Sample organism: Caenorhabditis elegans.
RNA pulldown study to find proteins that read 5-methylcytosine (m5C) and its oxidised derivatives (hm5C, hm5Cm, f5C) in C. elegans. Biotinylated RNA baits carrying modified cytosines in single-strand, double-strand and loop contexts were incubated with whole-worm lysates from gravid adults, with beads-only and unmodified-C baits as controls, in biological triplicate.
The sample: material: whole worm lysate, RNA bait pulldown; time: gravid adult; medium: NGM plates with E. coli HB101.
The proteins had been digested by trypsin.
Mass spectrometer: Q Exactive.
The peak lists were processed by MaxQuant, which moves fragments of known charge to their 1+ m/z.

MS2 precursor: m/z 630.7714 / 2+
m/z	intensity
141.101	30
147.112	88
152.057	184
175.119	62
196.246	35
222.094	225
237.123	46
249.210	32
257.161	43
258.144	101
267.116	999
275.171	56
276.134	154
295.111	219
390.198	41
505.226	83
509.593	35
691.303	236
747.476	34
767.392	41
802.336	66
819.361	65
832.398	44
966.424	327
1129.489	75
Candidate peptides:
* MYFQWDDQK	0.99
Mods: none; Mass error: +0.1 ppm; Explained intensity: 77%; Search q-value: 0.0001; Protein: Surfeit locus protein 4 homolog (sft-4, Q18864); Taxon: Caenorhabditis elegans; Precursor neutral mass: 1259.528 Da; Order not fixed by the main ion series: none
Explained peaks: a2 at 267.116, y7 at 966.424, y5 at 691.303, b2 at 295.111, int. FQ at 276.134, y2-NH3 at 258.144, y1 at 147.112, y4 at 505.226, y8 at 1129.489, y6-NH3 at 802.336, y6 at 819.361, y2 at 275.171, y2-H2O at 257.161, y3 at 390.198